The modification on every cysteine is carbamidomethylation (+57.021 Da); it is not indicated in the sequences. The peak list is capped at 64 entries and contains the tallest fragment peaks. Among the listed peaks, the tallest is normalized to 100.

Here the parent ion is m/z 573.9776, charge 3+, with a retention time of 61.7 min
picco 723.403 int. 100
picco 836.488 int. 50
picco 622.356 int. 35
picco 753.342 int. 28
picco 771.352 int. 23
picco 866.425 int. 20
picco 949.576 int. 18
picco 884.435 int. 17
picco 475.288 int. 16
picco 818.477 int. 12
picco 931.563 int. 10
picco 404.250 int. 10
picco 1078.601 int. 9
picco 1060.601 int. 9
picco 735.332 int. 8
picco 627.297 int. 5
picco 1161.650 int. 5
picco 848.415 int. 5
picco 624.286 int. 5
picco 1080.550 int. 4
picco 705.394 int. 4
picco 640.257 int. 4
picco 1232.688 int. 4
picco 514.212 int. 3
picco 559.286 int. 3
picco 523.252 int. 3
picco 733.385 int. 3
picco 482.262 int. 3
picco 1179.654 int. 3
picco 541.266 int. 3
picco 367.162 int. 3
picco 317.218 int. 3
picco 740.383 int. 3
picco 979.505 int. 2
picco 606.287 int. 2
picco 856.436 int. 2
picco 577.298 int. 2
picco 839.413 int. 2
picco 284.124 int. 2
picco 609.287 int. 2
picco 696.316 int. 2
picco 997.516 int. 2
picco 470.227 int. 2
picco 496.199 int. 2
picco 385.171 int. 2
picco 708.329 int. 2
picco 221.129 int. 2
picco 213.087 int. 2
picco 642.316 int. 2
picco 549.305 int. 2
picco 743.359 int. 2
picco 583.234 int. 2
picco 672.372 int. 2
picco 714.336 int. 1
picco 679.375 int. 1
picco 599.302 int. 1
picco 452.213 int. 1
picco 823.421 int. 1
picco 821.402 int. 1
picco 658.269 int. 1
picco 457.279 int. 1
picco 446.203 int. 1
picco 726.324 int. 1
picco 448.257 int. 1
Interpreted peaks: 213.087 is internal-PD; 284.124 is internal-PDA; 317.218 is y3; 385.171 is internal-PDAT; 404.250 is y4; 452.213 is b5-18; 457.279 is y5-18; 470.227 is b5; 475.288 is y5; 514.212 is internal-PDATE; 523.252 is b6-18; 541.266 is b6; 622.356 is y6; 627.297 is internal-PDATEL; 642.316 is b7; 705.394 is y7-18; 723.403 is y7; 743.359 is a8; 753.342 is b8-18; 771.352 is b8; 818.477 is y8-18; 836.488 is y8; 856.436 is a9; 866.425 is b9-18; 884.435 is b9; 931.563 is y9-18; 949.576 is y9; 979.505 is b10-18; 997.516 is b10; 1060.601 is y10-18; 1078.601 is y10; 1080.550 is b11-18; 1161.650 is y11-18; 1179.654 is y11; 1232.688 is y12-18
Ranked matches:
- LGSPDATELLTFASGLK (99%)
Modified residues: none
Molecular formula: C77H126N18O26
Calculated mass: 1718.9091 Da
Error: +1.1 ppm
Explained intensity: 86%
Backbone bonds with an ion: 10 of 16
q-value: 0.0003
Stretches of unproven order: L1-D5, G15-K17

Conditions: Digestion enzyme: trypsin. The experiment used Q Exactive as its mass spectrometer.